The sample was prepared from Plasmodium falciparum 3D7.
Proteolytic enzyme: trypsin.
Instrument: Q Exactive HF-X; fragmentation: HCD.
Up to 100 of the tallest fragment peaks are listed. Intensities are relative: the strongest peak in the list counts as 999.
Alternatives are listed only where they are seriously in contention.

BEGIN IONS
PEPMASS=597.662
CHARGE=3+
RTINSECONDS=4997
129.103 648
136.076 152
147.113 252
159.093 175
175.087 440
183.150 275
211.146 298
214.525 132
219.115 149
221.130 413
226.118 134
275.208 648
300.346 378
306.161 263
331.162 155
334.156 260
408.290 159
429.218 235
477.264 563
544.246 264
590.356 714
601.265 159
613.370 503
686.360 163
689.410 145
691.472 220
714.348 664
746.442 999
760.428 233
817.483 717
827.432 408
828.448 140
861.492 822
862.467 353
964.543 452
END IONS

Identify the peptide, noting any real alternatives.
IPSMLDGIFAGVISDKK
Conf.: 0.98

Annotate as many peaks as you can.
147.113 (y1); 275.208 (y2); 477.264 (y4); 590.356 (y5); 689.410 (y6); 746.442 (y7); 817.483 (y8); 964.543 (y9); 211.146 (b2); 429.218 (b4); 714.348 (b7); 827.432 (b8); 129.103 (y1-18); 183.150 (a2); 219.115 (internal FA); 331.162 (internal SDK); 544.246 (internal PSMLD); 601.265 (internal PSMLDG)

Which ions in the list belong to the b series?
b2, b4, b7 and b8.

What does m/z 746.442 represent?
Assignment for m/z 746.442: y7, i.e. the last 7 residues (GVISDKK), charge 1+.

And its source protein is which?
asparagine synthase (glutamine-hydrolyzing) (PF3D7_0309500, O77330), residues 121 to 137.